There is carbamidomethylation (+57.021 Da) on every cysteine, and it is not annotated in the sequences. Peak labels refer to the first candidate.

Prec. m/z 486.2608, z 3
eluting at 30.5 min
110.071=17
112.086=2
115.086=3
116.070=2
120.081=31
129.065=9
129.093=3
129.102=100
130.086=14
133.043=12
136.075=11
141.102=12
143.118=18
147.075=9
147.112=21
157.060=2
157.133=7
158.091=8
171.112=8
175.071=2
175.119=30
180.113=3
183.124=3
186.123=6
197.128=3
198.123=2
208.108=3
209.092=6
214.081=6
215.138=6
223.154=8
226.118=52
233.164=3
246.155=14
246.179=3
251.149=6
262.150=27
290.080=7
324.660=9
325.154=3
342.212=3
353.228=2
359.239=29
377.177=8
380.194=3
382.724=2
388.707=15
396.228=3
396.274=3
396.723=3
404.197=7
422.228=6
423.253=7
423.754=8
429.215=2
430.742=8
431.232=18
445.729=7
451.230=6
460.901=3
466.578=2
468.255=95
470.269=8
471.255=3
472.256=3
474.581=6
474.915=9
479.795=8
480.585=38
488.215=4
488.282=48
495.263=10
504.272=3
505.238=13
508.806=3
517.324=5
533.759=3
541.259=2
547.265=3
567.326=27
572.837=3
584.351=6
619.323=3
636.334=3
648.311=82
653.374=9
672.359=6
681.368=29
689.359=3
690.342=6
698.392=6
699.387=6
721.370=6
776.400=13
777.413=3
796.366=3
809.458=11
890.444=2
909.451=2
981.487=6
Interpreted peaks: 112.086: imm. R-NH3 | 133.043: imm. C(cam) | 143.118: int. GL-CO | 158.091: y1-NH3 | 171.112: int. GL | 175.119: y1 | 183.124: b1 | 226.118: b4-NH3^2 | 246.155: y2 | 290.080: int. CE | 324.660: y5^2 | 342.212: y3-NH3 | 353.228: b3 | 359.239: y3 | 380.194: y6-NH3^2 | 388.707: y6^2 | 396.228: b7-H2O^2 | 396.723: b7-NH3^2 | 445.729: y7^2 | 451.230: b4-NH3 | 468.255: b4 | 470.269: y4-H2O | 471.255: y4-NH3 | 480.585: precursor-NH3^3 | 488.282: y4 | 495.263: y8^2 | 541.259: b9-NH3^2 | 567.326: b5 | 648.311: y5 | 653.374: a6 | 681.368: b6 | 776.400: y6 | 809.458: b7 | 890.444: y7
Best candidate: [Delta:H(2)C(2)]-RGLDVNKCEIAR
Est. probability: 85%
Close rivals: other (15%)
Precursor mass error: -0.7 ppm
Matched intensity: 54%
Backbone bonds with an ion: 10 of 11
From protein: Coronin-1C (CORO1C, Q9ULV4)
Measured neutral mass: 1455.761 Da

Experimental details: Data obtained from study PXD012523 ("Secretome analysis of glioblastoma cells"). Origin (species): Homo sapiens. Conditions of this sample: strain: LN308 glioblastoma cell line; material: conditioned medium (secretome); medium: serum-free DMEM; extract: ethanol-precipitated proteins, tryptic digest. Digestion of the proteins employed trypsin. Run on Q Exactive, fragmented with HCD.